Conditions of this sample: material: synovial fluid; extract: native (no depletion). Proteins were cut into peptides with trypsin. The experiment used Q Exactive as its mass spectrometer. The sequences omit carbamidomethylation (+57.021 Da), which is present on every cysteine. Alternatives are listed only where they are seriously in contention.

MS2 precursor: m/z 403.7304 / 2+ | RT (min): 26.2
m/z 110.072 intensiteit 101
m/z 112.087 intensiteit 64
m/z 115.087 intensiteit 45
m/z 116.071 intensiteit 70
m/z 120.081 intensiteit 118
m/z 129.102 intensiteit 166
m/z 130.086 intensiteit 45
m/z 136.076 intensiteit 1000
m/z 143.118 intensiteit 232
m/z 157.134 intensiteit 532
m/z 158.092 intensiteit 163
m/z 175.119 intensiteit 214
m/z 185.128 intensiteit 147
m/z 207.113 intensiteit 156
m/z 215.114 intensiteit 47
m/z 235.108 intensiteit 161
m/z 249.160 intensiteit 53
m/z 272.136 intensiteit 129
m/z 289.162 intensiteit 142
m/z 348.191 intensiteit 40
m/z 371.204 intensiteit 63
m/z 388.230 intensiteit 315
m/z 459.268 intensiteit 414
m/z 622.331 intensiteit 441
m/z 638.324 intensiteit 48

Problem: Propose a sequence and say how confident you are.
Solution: ALYAVGGR - 99%

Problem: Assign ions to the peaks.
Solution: y1 = 175.119; y3 = 289.162; y4 = 388.230; y5 = 459.268; y6 = 622.331; b2 = 185.128; b3 = 348.191; y1-17 = 158.092; y2-17 = 215.114; y3-17 = 272.136; y4-17 = 371.204; a2 = 157.134; int. YA-28 = 207.113; int. YA = 235.108; Imm-R-17 = 112.087; Imm-Y = 136.076

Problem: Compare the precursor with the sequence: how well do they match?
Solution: m/z (calc) = 403.7296; error = +2.0 ppm.